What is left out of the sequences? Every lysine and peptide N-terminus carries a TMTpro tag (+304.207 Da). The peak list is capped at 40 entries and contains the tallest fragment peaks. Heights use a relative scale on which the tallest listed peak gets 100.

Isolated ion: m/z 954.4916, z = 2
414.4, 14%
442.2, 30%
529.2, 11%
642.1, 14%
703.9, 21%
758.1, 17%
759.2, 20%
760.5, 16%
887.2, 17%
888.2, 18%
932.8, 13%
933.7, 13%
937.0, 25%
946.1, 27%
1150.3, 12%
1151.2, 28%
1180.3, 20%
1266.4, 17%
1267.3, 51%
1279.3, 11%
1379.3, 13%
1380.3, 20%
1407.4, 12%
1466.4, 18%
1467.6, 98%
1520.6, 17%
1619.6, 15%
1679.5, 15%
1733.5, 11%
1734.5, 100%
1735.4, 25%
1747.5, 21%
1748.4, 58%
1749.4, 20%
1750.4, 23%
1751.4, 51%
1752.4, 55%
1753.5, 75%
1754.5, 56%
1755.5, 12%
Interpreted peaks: 442.2 is b1 | 946.1 is parent-NH3++ | 703.9 is b9++ | 1466.4 is y12 | 758.1 is y6 | 1266.4 is y10 | 887.2 is y7 | 760.5 is b10++ | 642.1 is b3 | 1379.3 is y11 | 1150.3 is b7 | 1733.5 is b12 | 529.2 is b2
Candidates, best first: {"HSLSYEEQQLVDR": "almost certain, 99%"}
Modified residues: only the fixed ones
Monoisotopic mass: 1906.9709 Da
Precursor mass error: -1.2 ppm
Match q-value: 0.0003
Measured neutral mass: 1906.969 Da
Order not fixed by the main ion series: S4-E6, V11-D12

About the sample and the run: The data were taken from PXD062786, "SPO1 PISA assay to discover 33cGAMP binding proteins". The sample under study is from Bacillus phage SPO1. The study asks which proteins in Bacillus phage SPO1-infected cell lysate bind the bacterial immune signal 3′3′-cGAMP, as part of discovering the anti-CBASS protein Acb4. Lysates were incubated with buffer, 3′3′-cGAMP or 3′3′-cGG, heated across a temperature gradient, and the soluble proteins were compared by TMT-multiplexed proteome integral solubility alteration (PISA) proteomics. Recorded for this sample: material: phage-infected cell lysate; extract: soluble protein after heat treatment (PISA); multiplexed conditions: buffer control, 3′3′-cGAMP 200 µM, 3′3′-cGG 200 µM; heat gradient 48–58 °C. Enzyme: trypsin. The instrument in this experiment was Orbitrap Eclipse; ions were fragmented by CID. Fragments were measured at unit resolution, so match them within 0.5 m/z.